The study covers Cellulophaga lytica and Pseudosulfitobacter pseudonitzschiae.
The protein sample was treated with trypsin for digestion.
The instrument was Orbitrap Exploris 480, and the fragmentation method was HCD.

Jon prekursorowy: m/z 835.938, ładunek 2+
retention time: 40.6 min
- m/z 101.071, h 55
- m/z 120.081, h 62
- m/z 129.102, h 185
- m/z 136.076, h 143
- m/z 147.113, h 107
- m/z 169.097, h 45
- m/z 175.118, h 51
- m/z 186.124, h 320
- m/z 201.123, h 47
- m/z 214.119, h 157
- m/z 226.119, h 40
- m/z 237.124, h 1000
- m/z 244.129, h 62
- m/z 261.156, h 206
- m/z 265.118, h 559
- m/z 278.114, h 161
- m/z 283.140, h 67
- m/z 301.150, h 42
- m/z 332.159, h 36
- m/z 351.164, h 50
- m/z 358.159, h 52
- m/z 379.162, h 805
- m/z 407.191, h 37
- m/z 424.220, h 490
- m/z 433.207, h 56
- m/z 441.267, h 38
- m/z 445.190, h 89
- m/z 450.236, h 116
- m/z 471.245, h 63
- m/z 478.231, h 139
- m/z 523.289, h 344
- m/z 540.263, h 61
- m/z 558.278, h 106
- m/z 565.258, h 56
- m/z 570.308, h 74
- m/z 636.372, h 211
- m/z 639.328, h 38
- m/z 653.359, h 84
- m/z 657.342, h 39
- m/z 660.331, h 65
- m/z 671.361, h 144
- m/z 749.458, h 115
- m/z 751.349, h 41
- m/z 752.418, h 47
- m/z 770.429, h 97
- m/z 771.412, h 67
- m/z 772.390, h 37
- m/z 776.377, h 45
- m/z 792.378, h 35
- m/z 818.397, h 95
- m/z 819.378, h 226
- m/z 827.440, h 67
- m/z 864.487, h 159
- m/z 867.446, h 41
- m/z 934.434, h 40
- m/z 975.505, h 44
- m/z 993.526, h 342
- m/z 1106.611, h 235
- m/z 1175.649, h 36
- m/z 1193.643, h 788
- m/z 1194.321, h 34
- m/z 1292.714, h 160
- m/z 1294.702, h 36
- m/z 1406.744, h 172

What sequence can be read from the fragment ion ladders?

Given a precursor m/z of 835.938 and a charge of 2+, the neutral mass equals 1669.861 Da.

y-ion ladder, read starting at the C-terminus, from H2O plus a proton (19.018):
y1 147.113: +128.095 = K
y2 261.156: +114.043 = N
y3 424.220: +163.064 = Y
y4 523.289: +99.069 = V
y5 636.372: +113.083 = L/I
y6 749.458: +113.086 = L/I
y7 864.487: +115.029 = D
y8 993.526: +129.039 = E
y9 1106.611: +113.085 = L/I
y10 1193.643: +87.032 = S
y11 1292.714: +99.071 = V
y12 1406.744: +114.030 = N
Step from the final y ion to the whole peptide (MH+): 264.12 = a gap that fits T + Y (order open)

b ions, from the N-terminus, starting at a proton (1.007):
b2 265.118: +264.111 = a gap that fits T + Y (order open)
b3 379.162: +114.044 = N
b4 478.231: +99.069 = V
b5 565.258: +87.027 = S

Partial sequence: (264.111 Da)NVSLEDLLVYNK. Each L may be isoleucine.

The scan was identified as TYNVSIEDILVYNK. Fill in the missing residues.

The gap of 264.111 is TY, calculated 264.111.
Calculated mass 1669.856 Da; observed 1669.861 Da.

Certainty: 99%
Marked peaks: 129.102: y1-H2O, 136.076: Imm-Y, 147.113: y1, 186.124: int(NV-CO), 201.123: int(SI), 214.119: int(NV), 237.124: a2, 244.129: y2-NH3, 261.156: y2, 265.118: b2, 278.114: int(YN), 283.140: int(NVS-H2O), 301.150: int(NVS), 351.164: a3, 358.159: int(IED), 379.162: b3, 407.191: y3-NH3, 424.220: y3, 450.236: a4, 471.245: int(IEDI), 478.231: b4, 523.289: y4, 565.258: b5, 636.372: y5, 660.331: b6-H2O, 749.458: y6, 864.487: y7, 993.526: y8, 1106.611: y9, 1193.643: y10, 1292.714: y11, 1406.744: y12